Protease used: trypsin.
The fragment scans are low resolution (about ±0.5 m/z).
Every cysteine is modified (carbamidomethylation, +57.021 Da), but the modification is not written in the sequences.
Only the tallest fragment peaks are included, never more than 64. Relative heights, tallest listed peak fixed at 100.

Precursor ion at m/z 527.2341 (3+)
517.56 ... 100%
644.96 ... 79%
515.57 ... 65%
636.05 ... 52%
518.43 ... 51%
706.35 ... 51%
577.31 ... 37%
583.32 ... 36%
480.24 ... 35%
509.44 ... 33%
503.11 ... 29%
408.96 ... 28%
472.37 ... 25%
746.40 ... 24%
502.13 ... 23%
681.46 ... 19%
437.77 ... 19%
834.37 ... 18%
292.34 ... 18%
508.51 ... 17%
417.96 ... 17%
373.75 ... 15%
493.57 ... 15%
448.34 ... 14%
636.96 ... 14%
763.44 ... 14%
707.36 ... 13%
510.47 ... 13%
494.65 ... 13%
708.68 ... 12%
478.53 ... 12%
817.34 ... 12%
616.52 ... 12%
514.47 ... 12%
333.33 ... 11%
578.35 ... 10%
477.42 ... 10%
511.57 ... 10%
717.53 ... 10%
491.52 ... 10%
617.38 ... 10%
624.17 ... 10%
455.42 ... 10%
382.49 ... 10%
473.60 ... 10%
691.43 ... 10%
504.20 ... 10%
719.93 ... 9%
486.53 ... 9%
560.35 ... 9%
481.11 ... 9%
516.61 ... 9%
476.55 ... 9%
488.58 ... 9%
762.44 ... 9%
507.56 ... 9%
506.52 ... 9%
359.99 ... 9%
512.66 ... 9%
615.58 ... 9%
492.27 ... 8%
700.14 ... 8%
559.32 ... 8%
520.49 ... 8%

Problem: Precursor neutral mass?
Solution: With 1.00728 as the proton mass, (m/z − 1.00728) × 3 = 1578.680 Da.

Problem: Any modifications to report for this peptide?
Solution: No, none.

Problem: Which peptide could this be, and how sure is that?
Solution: YKGPGGGEQEEDGEK (confidence 99%)

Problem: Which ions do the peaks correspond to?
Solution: {"y3": 333.33, "b8^2": 373.75, "y7^2": 417.96, "b9^2": 437.77, "y4": 448.34, "b6": 560.35, "y5": 577.31, "y5+i": 578.35, "y12^2": 616.52, "y13^2": 644.96, "y6": 706.35, "y6+i": 707.36, "b14^2": 717.53, "b8": 746.40, "y7": 834.37}

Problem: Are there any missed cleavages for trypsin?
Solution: n = 1; after K2.

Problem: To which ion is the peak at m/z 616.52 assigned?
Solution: For m/z 616.52, the assignment is y12^2: the last 12 residues (PGGGEQEEDGEK), charge 2+.

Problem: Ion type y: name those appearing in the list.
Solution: y3, y4, y5, y6, y7, y12 and y13.